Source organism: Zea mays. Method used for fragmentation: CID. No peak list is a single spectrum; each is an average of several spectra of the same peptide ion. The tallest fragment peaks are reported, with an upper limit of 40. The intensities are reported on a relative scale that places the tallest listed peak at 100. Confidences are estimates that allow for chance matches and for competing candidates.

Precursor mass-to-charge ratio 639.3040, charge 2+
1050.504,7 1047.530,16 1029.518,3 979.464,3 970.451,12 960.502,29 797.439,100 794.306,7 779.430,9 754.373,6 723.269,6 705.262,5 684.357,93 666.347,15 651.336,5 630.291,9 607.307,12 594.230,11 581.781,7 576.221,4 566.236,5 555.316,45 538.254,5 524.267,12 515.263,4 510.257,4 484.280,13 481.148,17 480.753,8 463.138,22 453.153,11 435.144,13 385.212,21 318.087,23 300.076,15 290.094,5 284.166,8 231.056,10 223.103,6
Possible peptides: {"DDSYLEAVTHK": "99%"}
Calculated mass: 1276.5935 Da
Assigned peaks: 797.439 y7, 684.357 y6, 555.316 y5, 960.502 y8, 318.087 b3, 463.138 b4-H2O, 385.212 y3, 481.148 b4, 1047.530 y9, 300.076 b3-H2O, 666.347 y6-H2O, 484.280 y4, 524.267 y9++, 594.230 b5, 453.153 a4, 231.056 b2, 630.291 p-H2O++, 779.430 y7-H2O, 284.166 y2, 480.753 y8++, 581.781 y10++, 794.306 b7, 723.269 b6, 290.094 a3, 566.236 b10++, 705.262 b6-H2O, 515.263 y9-H2O++, 576.221 b5-H2O, 1029.518 y9-H2O